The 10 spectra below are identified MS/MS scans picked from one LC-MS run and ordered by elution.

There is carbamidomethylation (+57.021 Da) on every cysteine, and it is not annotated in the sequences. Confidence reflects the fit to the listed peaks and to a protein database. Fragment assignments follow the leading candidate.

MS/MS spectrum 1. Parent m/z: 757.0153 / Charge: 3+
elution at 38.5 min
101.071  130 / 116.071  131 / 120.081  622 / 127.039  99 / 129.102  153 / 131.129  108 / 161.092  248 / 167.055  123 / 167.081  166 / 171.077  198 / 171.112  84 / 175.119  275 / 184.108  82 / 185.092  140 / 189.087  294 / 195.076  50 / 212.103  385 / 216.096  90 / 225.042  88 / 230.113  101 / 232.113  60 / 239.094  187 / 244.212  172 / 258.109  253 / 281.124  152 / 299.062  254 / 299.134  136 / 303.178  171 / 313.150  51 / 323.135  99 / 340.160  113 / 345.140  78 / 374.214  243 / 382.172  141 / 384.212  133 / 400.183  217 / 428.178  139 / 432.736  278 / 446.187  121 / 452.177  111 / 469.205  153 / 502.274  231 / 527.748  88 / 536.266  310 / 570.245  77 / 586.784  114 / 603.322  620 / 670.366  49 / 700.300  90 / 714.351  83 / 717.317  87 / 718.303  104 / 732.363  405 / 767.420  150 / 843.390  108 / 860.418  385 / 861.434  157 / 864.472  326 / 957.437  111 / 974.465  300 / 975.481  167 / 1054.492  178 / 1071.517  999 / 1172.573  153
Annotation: 1071.517 is y9, 120.081 is imm F, 603.322 is y5, 732.363 is y6, 212.103 is int(PN), 860.418 is y7, 536.266 is y9^2+, 974.465 is y8, 189.087 is b2, 175.119 is y1, 258.109 is b3-H2O, 161.092 is a2, 374.214 is y3, 502.274 is y4, 400.183 is int(TPSN), 171.077 is b2-H2O, 1054.492 is y9-NH3, 303.178 is y2, 167.081 is int(PS-H2O), 1172.573 is y10, 469.205 is int(PNQE), 281.124 is int(PSN-H2O), 185.092 is int(PS), 299.134 is int(PSN), 101.071 is imm Q, 446.187 is b5-H2O, 586.784 is y10^2+, 340.160 is int(PNQ), 957.437 is y8-NH3, 843.390 is y7-NH3, 230.113 is int(TQ), 216.096 is int(NT), 527.748 is y9-NH3^2+, 714.351 is y6-H2O, 184.108 is int(PN-CO), 345.140 is b4-H2O, 313.150 is int(TPN)
ID: TSSSTPSNTSFTPNQETQAQR
Conf.: confident
Protein match: Myeloid cell nuclear differentiation antigen (MNDA, P41218)
Position in protein: 178-198

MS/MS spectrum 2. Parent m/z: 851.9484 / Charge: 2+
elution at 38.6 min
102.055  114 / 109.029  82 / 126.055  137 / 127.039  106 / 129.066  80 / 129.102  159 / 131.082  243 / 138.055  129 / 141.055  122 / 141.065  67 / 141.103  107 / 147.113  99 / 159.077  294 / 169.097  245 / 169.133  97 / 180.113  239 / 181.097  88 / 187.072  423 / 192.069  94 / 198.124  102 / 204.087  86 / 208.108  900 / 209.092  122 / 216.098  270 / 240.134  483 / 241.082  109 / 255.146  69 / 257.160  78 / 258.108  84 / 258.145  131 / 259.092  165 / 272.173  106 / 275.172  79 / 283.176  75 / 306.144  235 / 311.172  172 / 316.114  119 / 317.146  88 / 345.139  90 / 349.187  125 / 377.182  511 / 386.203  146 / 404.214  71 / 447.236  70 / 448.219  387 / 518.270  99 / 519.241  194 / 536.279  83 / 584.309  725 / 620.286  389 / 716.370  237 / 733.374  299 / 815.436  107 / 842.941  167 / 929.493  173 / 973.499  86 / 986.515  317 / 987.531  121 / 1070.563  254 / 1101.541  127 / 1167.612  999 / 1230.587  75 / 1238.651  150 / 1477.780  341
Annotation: 1167.612 is y13, 208.108 is b2-H2O, 584.309 is y13^2+, 377.182 is b4-NH3, 240.134 is int(PAA), 448.219 is b5-NH3, 1477.780 is y17, 159.077 is int(SA), 1070.563 is y12, 169.097 is int(PA), 131.082 is int(SA-CO), 716.370 is y8, 306.144 is b3-NH3, 311.172 is int(PAAA), 842.941 is precursor-H2O^2+, 1238.651 is y14, 258.145 is int(SAV), 209.092 is b2-NH3, 987.531 is b11, 141.103 is int(PA-CO), 815.436 is y9, 272.173 is y2, 198.124 is a2, 518.270 is b6-H2O, 317.146 is int(SSAA), 973.499 is y11, 536.279 is b6, 447.236 is b5-H2O, 255.146 is y2-NH3, 141.065 is int(SA-H2O)
ID: QPPAAAPPSAVGSSAAAPR
Conf.: probable

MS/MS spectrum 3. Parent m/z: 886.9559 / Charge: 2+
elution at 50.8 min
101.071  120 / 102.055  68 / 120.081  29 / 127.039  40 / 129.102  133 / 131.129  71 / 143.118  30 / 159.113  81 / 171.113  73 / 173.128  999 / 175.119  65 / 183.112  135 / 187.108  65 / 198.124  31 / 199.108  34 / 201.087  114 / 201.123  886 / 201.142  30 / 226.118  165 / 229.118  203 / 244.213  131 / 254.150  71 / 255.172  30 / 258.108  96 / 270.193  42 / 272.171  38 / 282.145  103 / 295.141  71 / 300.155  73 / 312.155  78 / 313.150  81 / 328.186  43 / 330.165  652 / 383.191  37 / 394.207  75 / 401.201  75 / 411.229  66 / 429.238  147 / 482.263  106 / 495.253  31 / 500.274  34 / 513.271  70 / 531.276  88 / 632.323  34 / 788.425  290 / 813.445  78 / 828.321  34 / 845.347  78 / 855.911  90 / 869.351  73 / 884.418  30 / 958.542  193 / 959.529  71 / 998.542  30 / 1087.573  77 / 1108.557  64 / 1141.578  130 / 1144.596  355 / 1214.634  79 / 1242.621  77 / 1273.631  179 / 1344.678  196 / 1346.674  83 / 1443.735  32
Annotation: 173.128 is a2, 201.123 is b2, 330.165 is b3, 1144.596 is y11, 788.425 is y7, 229.118 is int(VE), 1344.678 is y13, 958.542 is y9, 1273.631 is y12, 226.118 is int(PQ), 429.238 is b4, 183.112 is b2-H2O, 1141.578 is b11, 101.071 is imm Q, 201.087 is int(AE), 482.263 is b5-H2O, 282.145 is int(EVA-H2O), 258.108 is int(AEG), 531.276 is y5, 159.113 is int(SV-CO), 313.150 is int(PQS), 1214.634 is a12, 312.155 is b3-H2O, 1087.573 is y10, 1242.621 is b12, 300.155 is int(EVA), 171.113 is int(VA), 295.141 is int(PQS-H2O), 513.271 is y5-H2O, 102.055 is y1-H2O, 411.229 is b4-H2O, 187.108 is int(SV), 328.186 is int(VEV), 500.274 is b5, 632.323 is y6, 199.108 is int(TP), 1443.735 is y14, 198.124 is int(PQ-CO), 143.118 is int(VA-CO)
ID: TVEVAEGEAVRTPQSVT
Conf.: confident
Protein match: Protein LYRIC (MTDH, Q86UE4)
Position in protein: 132-148

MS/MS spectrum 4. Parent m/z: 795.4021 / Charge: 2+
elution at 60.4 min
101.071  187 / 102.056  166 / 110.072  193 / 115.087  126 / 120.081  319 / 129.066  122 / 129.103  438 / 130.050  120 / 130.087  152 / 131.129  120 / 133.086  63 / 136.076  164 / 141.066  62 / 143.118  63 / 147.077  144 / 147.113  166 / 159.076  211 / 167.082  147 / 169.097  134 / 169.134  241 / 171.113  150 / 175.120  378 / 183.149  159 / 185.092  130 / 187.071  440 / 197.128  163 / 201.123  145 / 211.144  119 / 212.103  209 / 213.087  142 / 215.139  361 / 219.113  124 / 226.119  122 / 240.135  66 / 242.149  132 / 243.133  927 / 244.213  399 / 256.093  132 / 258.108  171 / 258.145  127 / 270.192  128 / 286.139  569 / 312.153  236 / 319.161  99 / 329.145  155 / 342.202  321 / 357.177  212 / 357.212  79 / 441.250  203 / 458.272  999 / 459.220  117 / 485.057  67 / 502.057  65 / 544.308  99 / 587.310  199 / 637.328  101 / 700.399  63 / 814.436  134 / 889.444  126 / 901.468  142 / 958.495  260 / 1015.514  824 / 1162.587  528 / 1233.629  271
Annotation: 458.272 is y4, 243.133 is int(IE), 1015.514 is y10, 286.139 is b3, 1162.587 is y11, 187.071 is b2, 175.120 is y1, 215.139 is int(IE-CO), 120.081 is imm F, 1233.629 is y12, 958.495 is y9, 357.177 is b4, 159.076 is a2, 441.250 is y4-NH3, 587.310 is y5, 102.056 is imm E, 171.113 is int(VA), 167.082 is int(PS-H2O), 901.468 is y8, 814.436 is y7, 242.149 is int(VAA), 185.092 is int(PS), 258.145 is a3, 219.113 is int(AF), 700.399 is y6, 143.118 is int(VA-CO)
ID: GEVAAFGGSNIEPSVR
Conf.: confident
Protein match: Utrophin (UTRN, P46939)
Position in protein: 3006-3021

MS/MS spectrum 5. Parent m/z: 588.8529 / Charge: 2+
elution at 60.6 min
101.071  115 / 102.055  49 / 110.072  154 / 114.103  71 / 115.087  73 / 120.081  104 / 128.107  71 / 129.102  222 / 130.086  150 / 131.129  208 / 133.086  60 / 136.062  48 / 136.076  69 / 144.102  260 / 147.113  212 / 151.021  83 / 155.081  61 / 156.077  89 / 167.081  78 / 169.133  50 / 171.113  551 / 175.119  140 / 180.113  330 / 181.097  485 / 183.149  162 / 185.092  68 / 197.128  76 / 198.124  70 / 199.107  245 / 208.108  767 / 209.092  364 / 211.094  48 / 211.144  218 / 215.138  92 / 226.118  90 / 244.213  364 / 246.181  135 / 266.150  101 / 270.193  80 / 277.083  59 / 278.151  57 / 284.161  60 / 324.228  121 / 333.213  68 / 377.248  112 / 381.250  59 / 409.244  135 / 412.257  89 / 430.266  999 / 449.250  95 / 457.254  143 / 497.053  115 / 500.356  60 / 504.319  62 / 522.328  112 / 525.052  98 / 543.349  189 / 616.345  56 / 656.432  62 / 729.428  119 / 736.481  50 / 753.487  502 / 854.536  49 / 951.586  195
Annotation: 430.266 is y4, 208.108 is b2-H2O, 171.113 is int(PT-CO), 753.487 is y7, 181.097 is int(PT-H2O), 209.092 is b2-NH3, 199.107 is int(PT), 129.102 is y1-H2O, 211.144 is int(PL), 147.113 is y1, 951.586 is y9, 543.349 is y5, 183.149 is int(PL-CO), 130.086 is y1-NH3, 409.244 is int(PTPL), 246.181 is y2, 324.228 is int(PLL), 729.428 is b7-H2O, 101.071 is a1, 377.248 is y7^2+, 522.328 is int(PTPLL), 266.150 is int(PSV-H2O), 226.118 is b2, 412.257 is y4-H2O, 167.081 is int(PS-H2O), 198.124 is a2, 185.092 is int(PS), 333.213 is y3, 656.432 is y6, 284.161 is int(PSV), 616.345 is b6-H2O, 854.536 is y8
ID: QPPTPLLPSVK
Conf.: confident
Protein match: Bromodomain-containing protein 4 (BRD4, O60885)
Position in protein: 939-949

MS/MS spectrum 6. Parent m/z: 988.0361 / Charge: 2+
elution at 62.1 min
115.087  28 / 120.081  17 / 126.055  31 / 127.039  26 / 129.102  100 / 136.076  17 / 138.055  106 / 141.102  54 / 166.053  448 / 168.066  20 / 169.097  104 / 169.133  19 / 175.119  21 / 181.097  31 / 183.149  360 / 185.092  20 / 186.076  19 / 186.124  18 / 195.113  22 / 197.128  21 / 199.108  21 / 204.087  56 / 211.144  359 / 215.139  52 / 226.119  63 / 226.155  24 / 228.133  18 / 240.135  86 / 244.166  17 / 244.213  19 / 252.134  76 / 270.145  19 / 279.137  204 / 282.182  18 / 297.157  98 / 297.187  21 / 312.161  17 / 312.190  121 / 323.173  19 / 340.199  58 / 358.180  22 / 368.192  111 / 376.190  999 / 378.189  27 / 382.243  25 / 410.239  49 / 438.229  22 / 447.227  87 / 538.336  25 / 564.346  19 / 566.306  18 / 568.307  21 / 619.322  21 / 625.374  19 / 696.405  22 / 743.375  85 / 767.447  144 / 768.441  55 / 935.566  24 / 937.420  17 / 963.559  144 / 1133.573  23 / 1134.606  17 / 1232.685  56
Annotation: 376.190 is y3, 166.053 is y1, 183.149 is int(PL-CO), 211.144 is int(PL), 279.137 is y2, 963.559 is b11, 767.447 is b9, 312.190 is y3-CH4SO, 368.192 is int(PAAGA), 169.097 is int(PA), 297.157 is int(PAAG), 447.227 is y4, 240.135 is int(PAA), 743.375 is y8, 252.134 is int(PTA-H2O), 226.119 is int(GAP), 141.102 is int(PA-CO), 215.139 is y2-CH4SO, 410.239 is int(PAAGL), 181.097 is int(PT-H2O), 538.336 is b6, 226.155 is b2, 935.566 is a11, 358.180 is y3-H2O, 696.405 is b8, 199.108 is int(PT), 197.128 is int(PV), 169.133 is int(PV-CO), 625.374 is b7, 270.145 is int(PTA), 282.182 is int(APL)
ID: KPAAGLSAAPVPTAPAAGAPLM[Oxidation]
Conf.: confident
Protein match: Reticulon-4 (RTN4, Q9NQC3)
Position in protein: 58-79

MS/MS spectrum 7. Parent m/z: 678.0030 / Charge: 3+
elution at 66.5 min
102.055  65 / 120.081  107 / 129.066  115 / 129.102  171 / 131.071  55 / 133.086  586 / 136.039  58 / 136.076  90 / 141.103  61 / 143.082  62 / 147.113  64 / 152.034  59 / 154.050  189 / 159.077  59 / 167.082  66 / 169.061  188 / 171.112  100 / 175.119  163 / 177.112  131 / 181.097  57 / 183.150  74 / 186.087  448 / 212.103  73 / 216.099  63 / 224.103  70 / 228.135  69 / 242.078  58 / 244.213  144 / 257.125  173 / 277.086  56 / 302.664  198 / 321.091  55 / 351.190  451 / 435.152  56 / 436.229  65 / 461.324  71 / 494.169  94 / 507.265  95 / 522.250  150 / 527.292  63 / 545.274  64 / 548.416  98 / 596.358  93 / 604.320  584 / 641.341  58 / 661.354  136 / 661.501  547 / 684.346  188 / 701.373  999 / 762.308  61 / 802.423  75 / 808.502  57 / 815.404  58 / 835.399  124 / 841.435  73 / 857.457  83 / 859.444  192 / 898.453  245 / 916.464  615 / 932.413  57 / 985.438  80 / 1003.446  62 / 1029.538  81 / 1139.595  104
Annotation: 701.373 is y6, 916.464 is y9, 604.320 is y5, 351.190 is y6^2+, 186.087 is b2, 898.453 is y9-H2O, 302.664 is y5^2+, 859.444 is y8, 169.061 is b2-NH3, 684.346 is y6-NH3, 257.125 is b3, 175.119 is y1, 129.066 is int(GA), 120.081 is imm F, 1139.595 is y12-H2O, 171.112 is int(GI), 507.265 is y4, 985.438 is b11-H2O, 802.423 is y7, 841.435 is y8-H2O, 228.135 is int(GIG), 102.055 is imm E, 436.229 is y3, 216.099 is int(GGT), 143.082 is int(AA), 1003.446 is b11, 762.308 is b8, 159.077 is int(GT), 932.413 is b10, 435.152 is int(TM[Oxidation]EG), 277.086 is int(M[Oxidation]E)
ID: GQAATM[Oxidation]EGIGAIGGTPPAFNR
Conf.: confident
Protein match: Non-POU domain-containing octamer-binding protein (NONO, Q15233)
Position in protein: 436-456

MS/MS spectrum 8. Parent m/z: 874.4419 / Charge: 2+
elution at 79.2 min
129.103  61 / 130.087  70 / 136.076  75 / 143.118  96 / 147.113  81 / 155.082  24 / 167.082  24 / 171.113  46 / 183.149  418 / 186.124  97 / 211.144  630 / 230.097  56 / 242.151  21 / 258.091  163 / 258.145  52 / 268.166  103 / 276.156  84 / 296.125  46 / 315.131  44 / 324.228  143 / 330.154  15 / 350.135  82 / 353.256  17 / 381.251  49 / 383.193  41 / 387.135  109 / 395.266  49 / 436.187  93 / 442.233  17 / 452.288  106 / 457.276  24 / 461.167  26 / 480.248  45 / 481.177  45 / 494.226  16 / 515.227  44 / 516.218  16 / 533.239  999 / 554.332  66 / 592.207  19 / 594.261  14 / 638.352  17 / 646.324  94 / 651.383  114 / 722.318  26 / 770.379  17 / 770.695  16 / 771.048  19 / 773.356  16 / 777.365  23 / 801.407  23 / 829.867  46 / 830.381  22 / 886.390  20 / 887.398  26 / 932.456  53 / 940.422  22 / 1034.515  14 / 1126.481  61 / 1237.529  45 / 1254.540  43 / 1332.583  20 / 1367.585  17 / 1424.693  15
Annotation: 533.239 is y4, 211.144 is int(PL), 183.149 is int(PL-CO), 258.091 is int(PC), 324.228 is int(PLI), 387.135 is int(PCE), 452.288 is int(PLIQ), 268.166 is b3, 143.118 is a2, 646.324 is y5, 436.187 is y3, 276.156 is y2, 350.135 is int(GEY), 147.113 is y1, 136.076 is imm Y, 130.087 is y1-NH3, 129.103 is y1-H2O, 230.097 is int(PC-CO), 258.145 is y2-H2O, 381.251 is b4, 171.113 is b2, 481.177 is int(GEYM), 1237.529 is y10-NH3, 515.227 is y4-H2O, 315.131 is int(QGE), 1254.540 is y10, 777.365 is y6, 940.422 is y7, 242.151 is int(IQ), 638.352 is int(PLIQGE), 353.256 is a4, 516.218 is y4-NH3
ID: AVPLIQGEYMIPCEK
Conf.: confident
Protein match: Cathepsin D (CTSD, P07339)
Position in protein: 317-331

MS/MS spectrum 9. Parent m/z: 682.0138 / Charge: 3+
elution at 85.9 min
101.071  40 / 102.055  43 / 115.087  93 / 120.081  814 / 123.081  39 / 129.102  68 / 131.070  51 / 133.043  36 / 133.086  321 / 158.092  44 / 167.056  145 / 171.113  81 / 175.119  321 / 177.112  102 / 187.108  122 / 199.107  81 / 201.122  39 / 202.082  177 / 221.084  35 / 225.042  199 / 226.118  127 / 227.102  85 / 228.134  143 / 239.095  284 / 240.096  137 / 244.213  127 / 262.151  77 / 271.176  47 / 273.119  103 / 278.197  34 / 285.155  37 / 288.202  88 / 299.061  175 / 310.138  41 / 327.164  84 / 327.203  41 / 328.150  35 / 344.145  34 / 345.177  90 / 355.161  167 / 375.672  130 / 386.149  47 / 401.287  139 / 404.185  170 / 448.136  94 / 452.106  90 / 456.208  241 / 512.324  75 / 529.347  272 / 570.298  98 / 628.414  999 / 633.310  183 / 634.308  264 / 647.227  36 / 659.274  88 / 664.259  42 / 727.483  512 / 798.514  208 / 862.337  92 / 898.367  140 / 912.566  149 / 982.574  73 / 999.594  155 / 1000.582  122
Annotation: 628.414 is y5, 120.081 is imm F, 727.483 is y6, 175.119 is y1, 529.347 is y4, 456.208 is b4, 798.514 is y7, 202.082 is int(SN), 355.161 is int(PEQ), 999.594 is y9, 912.566 is y8, 228.134 is int(VQ), 898.367 is b8, 401.287 is y3, 226.118 is int(QP), 273.119 is int(SNA), 288.202 is y2, 227.102 is int(PE), 171.113 is a2, 199.107 is b2, 512.324 is y4-NH3, 982.574 is y9-NH3, 386.149 is int(PQC), 271.176 is y2-NH3, 158.092 is y1-NH3, 102.055 is imm E, 310.138 is b3-H2O, 327.203 is int(VVQ), 101.071 is imm Q, 285.155 is int(NAV), 133.043 is imm C(cam), 328.150 is b3
ID: TPEQPQCGFSNAVVQILR
Conf.: confident
Protein match: Glutaredoxin-related protein 5, mitochondrial (GLRX5, Q86SX6)
Position in protein: 61-78

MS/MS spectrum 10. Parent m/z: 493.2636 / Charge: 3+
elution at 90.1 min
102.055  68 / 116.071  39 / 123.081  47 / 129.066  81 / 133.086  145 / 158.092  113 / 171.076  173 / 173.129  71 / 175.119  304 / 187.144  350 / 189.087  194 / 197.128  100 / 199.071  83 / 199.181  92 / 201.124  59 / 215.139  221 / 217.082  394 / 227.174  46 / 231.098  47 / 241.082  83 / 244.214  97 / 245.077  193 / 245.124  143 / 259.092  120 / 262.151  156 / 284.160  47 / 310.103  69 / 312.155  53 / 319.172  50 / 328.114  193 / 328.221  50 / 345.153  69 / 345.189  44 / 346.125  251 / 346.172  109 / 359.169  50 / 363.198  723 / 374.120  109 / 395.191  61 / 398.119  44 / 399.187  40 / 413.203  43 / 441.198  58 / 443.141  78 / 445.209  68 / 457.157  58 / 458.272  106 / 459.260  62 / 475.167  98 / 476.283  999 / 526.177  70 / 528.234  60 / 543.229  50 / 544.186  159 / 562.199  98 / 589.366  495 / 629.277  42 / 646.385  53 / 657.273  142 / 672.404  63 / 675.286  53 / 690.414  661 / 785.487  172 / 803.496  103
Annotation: 476.283 is y4, 363.198 is y3, 690.414 is y6, 589.366 is y5, 217.082 is b2, 187.144 is int(LT-CO), 175.119 is y1, 346.125 is b3, 215.139 is int(LT), 189.087 is a2, 328.114 is b3-H2O, 245.077 is int(DE), 785.487 is y7-H2O, 544.186 is b5-H2O, 262.151 is y2, 245.124 is y2-NH3, 657.273 is b6-H2O, 259.092 is int(EE), 158.092 is y1-NH3, 346.172 is y3-NH3, 374.120 is int(DEE), 458.272 is y4-H2O, 803.496 is y7, 197.128 is int(LT-H2O), 475.167 is b4, 562.199 is b5, 199.181 is int(IL-CO), 199.071 is b2-H2O, 241.082 is int(EE-H2O), 173.129 is int(SI-CO), 102.055 is imm E, 672.404 is y6-H2O, 459.260 is y4-NH3, 201.124 is int(SI), 457.157 is b4-H2O, 675.286 is b6, 328.221 is int(ILT), 231.098 is int(EE-CO), 227.174 is int(IL), 345.189 is y3-H2O
ID: TDEESILTLLTSR
Conf.: confident
Protein match: Annexin A5 (ANXA5, P08758)
Position in protein: 33-45

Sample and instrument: Organism of origin: Homo sapiens. The data were collected using HCD fragmentation.